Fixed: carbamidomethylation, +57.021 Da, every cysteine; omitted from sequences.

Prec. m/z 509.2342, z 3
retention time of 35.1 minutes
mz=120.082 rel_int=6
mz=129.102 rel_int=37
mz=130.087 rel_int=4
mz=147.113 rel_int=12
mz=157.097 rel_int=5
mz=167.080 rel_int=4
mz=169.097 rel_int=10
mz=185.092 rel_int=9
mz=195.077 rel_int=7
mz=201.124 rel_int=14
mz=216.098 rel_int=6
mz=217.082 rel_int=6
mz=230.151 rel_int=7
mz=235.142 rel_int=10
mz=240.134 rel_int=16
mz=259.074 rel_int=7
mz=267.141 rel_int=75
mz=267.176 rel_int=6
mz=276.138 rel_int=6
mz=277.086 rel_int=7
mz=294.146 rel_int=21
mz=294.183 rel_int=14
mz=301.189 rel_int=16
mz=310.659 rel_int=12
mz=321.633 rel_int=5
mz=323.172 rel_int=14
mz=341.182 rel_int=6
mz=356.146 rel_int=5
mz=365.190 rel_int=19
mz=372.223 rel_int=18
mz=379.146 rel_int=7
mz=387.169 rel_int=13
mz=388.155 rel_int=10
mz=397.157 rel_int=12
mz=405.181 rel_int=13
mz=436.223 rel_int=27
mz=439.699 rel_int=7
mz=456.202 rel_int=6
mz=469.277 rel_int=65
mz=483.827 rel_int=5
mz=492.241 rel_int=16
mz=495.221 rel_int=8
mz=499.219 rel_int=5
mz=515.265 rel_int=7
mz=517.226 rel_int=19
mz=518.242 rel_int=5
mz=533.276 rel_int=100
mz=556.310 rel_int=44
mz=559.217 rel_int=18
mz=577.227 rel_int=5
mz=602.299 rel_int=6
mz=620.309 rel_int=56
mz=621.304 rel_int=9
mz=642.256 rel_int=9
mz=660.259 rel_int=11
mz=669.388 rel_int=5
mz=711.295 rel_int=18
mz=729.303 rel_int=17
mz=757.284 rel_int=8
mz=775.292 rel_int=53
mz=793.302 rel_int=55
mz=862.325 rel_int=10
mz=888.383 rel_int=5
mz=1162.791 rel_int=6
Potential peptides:
1. EM[Oxidation]KGDTDISPAAM[Oxidation]K: almost certain, 99%
Molecular formula: C61H104N16O25S2
Calculated mass: 1524.6800 Da
Observed mass: 1524.681 Da
Assignments: 129.10 = y1-H2O, 130.09 = y1-NH3, 147.11 = y1, 157.10 = int SP-CO, 167.08 = int SP-H2O, 169.10 = int PA, 185.09 = int SP, 201.12 = int IS, 217.08 = int DT, 230.15 = y2-CH4SO, 235.14 = y5-CH4SO++, 240.13 = int PAA, 259.07 = b2-H2O, 267.14 = y5++, 276.14 = y2-H2O, 277.09 = b2, 294.15 = y2, 301.19 = y3-CH4SO, 310.66 = y6++, 341.18 = b3-CH4SO, 365.19 = y3, 372.22 = y4-CH4SO, 387.17 = b3-H2O, 388.16 = b3-NH3, 397.16 = b7++, 405.18 = b3, 436.22 = y4, 469.28 = y5-CH4SO, 533.28 = y5, 556.31 = y6-CH4SO, 559.22 = b5-H2O, 577.23 = b5, 602.30 = y6-H2O, 620.31 = y6, 660.26 = b6-H2O, 729.30 = b7-CH4SO, 775.29 = b7-H2O, 793.30 = b7, 888.38 = b8-H2O

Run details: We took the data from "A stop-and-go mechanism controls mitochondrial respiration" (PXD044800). The sample was prepared from Saccharomyces cerevisiae. Conditions of this sample: material: mitochondria. The peptides result from digestion with trypsin. The instrument used was Orbitrap Exploris 480.